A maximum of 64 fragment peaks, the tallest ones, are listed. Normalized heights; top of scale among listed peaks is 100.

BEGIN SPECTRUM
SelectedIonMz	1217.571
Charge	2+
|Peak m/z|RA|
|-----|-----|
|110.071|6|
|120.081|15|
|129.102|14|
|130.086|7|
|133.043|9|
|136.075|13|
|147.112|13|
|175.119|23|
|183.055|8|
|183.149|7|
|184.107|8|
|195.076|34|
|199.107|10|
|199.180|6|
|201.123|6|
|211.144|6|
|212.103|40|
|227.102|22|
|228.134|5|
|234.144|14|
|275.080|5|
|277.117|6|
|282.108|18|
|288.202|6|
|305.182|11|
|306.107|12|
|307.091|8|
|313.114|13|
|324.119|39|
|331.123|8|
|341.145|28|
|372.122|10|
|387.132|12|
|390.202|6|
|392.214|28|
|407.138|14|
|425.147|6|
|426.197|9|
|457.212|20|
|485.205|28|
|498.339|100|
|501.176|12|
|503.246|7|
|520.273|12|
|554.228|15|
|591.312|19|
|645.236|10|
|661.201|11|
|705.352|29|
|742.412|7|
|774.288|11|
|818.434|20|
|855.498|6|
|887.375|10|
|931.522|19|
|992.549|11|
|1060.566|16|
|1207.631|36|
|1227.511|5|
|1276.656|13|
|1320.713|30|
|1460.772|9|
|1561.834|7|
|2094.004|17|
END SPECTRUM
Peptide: NPEPEC(cam)NC(cam)IIFELLNAQSASK
Confidence: 0.99
PTMs: carbamidomethylation on C6 and carbamidomethylation on C8
Chemical formula: C103H164N28O36S2
Calculated monoisotopic mass: 2433.1304 Da
Share of listed intensity explained: 57%
Order not shown by the fragments: N1-P2, P4-I9
Ion assignments: {"212.103": "b2", "324.119": "b3-NH3", "1207.631": "y11", "195.076": "b2-NH3", "1320.713": "y12", "705.352": "y7", "341.145": "b3", "392.214": "y4", "227.102": "PE internal", "818.434": "y8", "591.312": "y6", "931.522": "y9", "2094.004": "y18", "1060.566": "y10", "120.081": "imm. F", "129.102": "y1-H2O", "234.144": "y2", "147.112": "y1", "387.132": "PEC(cam) internal", "501.176": "PEC(cam)N internal", "520.273": "y5", "774.288": "PEC(cam)NC(cam)I internal", "305.182": "y3", "199.107": "PE-CO internal", "133.043": "imm. C(cam)", "184.107": "a2", "503.246": "y5-NH3", "130.086": "y1-NH3", "390.202": "IFE internal", "277.117": "FE internal", "275.080": "C(cam)N internal", "1227.511": "b10", "228.134": "LN internal"}

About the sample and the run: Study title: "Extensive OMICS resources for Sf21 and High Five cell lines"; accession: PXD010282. The study's record names Spodoptera frugiperda and Trichoplusia ni. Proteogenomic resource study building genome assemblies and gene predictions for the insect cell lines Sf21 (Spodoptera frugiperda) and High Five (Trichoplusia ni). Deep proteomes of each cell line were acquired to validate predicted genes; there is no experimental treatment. Sample conditions: strain: Sf21; material: cells; extract: tryptic peptides, high pH reversed-phase prefractionated; method: MaxQuant Andromeda peak list, HCD FTMS. Protein cleavage by trypsin. The software merged each recognised isotope cluster into one peak at charge 1.